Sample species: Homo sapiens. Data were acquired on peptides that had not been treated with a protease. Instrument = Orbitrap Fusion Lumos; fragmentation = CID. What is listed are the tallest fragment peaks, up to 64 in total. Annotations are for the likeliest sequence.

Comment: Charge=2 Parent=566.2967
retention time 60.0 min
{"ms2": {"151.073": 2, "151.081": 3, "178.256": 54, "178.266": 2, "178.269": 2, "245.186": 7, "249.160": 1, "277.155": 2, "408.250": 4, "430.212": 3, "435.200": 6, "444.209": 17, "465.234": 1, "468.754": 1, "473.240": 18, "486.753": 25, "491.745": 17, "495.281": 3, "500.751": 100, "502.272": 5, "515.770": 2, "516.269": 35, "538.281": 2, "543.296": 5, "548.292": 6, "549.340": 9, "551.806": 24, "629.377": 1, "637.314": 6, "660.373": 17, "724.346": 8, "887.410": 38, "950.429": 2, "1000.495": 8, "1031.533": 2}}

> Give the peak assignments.
245.19 = y2+ | 408.25 = y3+ | 495.28 = y4+ | 637.31 = b5+ | 724.35 = b6+ | 887.41 = b7+ | 444.21 = b7++ | 1000.50 = b8+ | 500.75 = b8++ | 435.20 = b7-H2O++ | 491.75 = b8-H2O++ | 249.16 = internal YL-CO | 277.16 = internal YL

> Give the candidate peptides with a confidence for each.
M(ox)RYVASYLL - 99%

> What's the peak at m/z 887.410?
Ion b7+ is the peak at m/z 887.410: the first 7 residues (MRYVASY), charge 1+.

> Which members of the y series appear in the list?
y2, y3 and y4.

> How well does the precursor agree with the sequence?
Expected m/z 566.2970; deviation -0.5 ppm.

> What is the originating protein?
Large ribosomal subunit protein P2 (RPLP2, P05387), residues 1 to 9.